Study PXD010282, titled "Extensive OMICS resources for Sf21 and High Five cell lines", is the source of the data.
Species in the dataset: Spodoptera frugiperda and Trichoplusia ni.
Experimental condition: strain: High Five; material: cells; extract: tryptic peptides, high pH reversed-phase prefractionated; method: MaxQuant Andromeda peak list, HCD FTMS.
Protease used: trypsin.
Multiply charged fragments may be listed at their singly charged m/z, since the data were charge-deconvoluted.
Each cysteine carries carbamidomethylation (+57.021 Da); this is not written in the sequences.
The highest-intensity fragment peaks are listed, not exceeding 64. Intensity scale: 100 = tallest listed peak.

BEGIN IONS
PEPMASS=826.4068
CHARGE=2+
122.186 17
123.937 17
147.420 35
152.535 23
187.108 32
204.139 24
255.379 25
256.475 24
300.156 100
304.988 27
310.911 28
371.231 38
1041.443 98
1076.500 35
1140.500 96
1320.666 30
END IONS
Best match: LADVLVCTGGVSM[+15.9949]GEK
Probability correct: 60%
Competing matches: none found
Observed mass: 1650.799 Da
Fragment ions:
* 1041.443 = y10
* 1140.500 = y11
* 300.156 = b3
* 1076.500 = y11-CH4SO
* 187.108 = internal VS